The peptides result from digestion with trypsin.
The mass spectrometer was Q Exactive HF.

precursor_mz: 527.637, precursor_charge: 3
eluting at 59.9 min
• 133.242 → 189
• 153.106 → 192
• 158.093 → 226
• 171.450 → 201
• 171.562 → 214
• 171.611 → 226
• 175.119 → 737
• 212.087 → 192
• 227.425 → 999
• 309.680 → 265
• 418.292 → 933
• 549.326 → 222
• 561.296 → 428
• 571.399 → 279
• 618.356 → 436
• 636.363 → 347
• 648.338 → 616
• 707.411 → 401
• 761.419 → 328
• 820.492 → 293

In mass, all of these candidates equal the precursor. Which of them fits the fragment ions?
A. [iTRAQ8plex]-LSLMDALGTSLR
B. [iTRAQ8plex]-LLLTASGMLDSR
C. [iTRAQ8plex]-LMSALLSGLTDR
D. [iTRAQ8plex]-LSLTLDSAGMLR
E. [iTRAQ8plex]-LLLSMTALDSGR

Best fit: C

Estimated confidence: 0.99
Ions assigned: 418.29 -> b1 | 175.12 -> y1 | 648.34 -> y6 | 618.36 -> b3-H2O | 561.30 -> y5 | 707.41 -> b4 | 636.36 -> b3 | 761.42 -> y7 | 820.49 -> b5 | 158.09 -> y1-NH3 | 549.33 -> b2